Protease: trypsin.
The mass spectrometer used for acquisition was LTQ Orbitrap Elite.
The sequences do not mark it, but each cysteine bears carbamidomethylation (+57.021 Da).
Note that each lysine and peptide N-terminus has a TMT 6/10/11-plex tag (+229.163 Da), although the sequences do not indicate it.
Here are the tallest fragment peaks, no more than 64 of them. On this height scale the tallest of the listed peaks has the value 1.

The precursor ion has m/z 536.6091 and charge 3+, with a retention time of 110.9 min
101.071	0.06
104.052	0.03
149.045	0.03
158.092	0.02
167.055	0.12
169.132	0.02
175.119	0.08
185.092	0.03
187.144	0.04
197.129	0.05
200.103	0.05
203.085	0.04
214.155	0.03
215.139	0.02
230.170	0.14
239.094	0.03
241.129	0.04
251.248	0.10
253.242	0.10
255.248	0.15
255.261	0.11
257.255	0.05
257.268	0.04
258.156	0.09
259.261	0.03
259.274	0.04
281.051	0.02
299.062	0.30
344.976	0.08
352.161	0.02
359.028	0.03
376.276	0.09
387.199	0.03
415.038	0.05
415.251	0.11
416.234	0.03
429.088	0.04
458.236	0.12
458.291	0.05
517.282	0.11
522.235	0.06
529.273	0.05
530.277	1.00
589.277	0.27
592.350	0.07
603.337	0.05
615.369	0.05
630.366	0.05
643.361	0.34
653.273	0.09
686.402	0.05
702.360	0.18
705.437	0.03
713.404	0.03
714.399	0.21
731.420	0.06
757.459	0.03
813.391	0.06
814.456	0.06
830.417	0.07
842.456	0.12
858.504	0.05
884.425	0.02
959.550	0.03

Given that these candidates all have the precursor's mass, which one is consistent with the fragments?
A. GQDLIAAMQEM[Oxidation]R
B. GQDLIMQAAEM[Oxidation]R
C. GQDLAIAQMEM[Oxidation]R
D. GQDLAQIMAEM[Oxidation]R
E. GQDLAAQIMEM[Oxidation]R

Option D.

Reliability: very likely, 95%
Identified fragments: 530.277 is b3; 643.361 is b4; 589.277 is y5-CH4SO; 714.399 is b5; 702.360 is y6-CH4SO; 230.170 is whole tag; 458.236 is y4-CH4SO; 842.456 is b6; 415.251 is b2; 258.156 is y2-CH4SO; 653.273 is y5; 175.119 is y1; 830.417 is y7-CH4SO; 522.235 is y4; 101.071 is imm(Q); 814.456 is a6; 615.369 is a4; 686.402 is a5; 387.199 is y3-CH4SO; 104.052 is imm(M); 158.092 is y1-NH3